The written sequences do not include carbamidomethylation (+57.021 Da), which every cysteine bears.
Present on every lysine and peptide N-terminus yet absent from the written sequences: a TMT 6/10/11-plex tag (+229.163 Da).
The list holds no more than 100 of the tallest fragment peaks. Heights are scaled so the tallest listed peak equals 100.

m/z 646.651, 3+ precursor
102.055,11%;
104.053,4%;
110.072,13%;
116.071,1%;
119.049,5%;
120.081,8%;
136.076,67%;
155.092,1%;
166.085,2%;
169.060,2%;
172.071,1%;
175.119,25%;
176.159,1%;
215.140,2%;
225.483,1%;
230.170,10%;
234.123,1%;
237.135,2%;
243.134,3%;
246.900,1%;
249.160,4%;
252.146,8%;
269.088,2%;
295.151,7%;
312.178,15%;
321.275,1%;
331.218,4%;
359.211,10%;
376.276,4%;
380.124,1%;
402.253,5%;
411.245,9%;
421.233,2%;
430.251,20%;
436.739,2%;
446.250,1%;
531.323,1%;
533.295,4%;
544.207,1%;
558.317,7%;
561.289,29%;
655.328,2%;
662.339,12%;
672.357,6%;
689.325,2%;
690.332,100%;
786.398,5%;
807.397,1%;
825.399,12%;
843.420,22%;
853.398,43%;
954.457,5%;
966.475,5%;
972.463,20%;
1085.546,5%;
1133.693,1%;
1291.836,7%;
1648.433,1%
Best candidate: EAMEYLEGNNFVHR 0.99
PTMs: only the fixed ones
Elemental formula: C82[13C]4H129N22[15N]O26S
Calculated mass: 1936.9304 Da
Matched intensity: 90%
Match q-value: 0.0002
Precursor neutral mass: 1936.931 Da
Peptide ends: one end was not made by the enzyme
Order not fixed by the main ion series: none
Assignments:
ion	m/z
immonium E	102.055
immonium M	104.053
immonium H	110.072
immonium F	120.081
immonium Y	136.076
int GN	172.071
y1	175.119
int LE-CO	215.140
whole tag	230.170
int VH	237.135
int LE	243.134
y2-NH3	295.151
y2	312.178
a1	331.218
b1	359.211
a2	402.253
y3	411.245
b2	430.251
a3	533.295
y4	558.317
b3	561.289
y5-NH3	655.328
a4	662.339
y5	672.357
y11++	689.325
b4	690.332
y6	786.398
a5	825.399
y7	843.420
b5	853.398
y8-H2O	954.457
b6	966.475
y8	972.463
y9	1085.546

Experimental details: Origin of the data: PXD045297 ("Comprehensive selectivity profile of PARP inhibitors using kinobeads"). Taxon: Homo sapiens. The sample: material: lysate mix of HEK293, K-562, HepG2 cells and placenta; method: kinobeads pull-down, TMT labelled. Proteolytic enzyme: trypsin.